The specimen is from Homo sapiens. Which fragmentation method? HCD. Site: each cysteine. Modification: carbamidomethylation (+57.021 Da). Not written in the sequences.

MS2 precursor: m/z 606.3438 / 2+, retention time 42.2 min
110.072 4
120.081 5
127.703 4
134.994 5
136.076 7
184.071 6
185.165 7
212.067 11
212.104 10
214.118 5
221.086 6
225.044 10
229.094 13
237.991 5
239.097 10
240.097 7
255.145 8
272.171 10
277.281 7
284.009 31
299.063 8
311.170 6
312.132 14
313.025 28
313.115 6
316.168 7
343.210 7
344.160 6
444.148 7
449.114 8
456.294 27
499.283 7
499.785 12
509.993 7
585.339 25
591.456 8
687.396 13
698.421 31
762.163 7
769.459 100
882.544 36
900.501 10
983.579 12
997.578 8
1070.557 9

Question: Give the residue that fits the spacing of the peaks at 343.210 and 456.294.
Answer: The gap comes to 113.084. The residue that fits is leucine or isoleucine (L/I), residue mass 113.084.

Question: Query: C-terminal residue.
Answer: Arginine (R).

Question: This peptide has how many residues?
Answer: 11 residues long.

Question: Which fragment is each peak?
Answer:
- 212.067: b2-NH3
- 229.094: b2
- 255.145: y2-NH3
- 272.171: y2
- 312.132: b3-H2O
- 313.115: b3-NH3
- 343.210: y3
- 456.294: y4
- 585.339: y5
- 698.421: y6
- 769.459: y7
- 882.544: y8

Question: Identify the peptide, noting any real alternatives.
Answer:
* NNTLAIELAPR (99%)

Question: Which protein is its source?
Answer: Dehydrogenase/reductase SDR family member 4-like 2 (DHRS4L2, Q6PKH6), residues 193 to 203.

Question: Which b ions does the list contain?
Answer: b2.

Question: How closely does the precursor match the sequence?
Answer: The calculated m/z comes out at 606.3408, for an error of +5.0 ppm.

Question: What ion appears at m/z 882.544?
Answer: The signal at m/z 882.544 is annotated y8: the last 8 residues (LAIELAPR), charge 1+.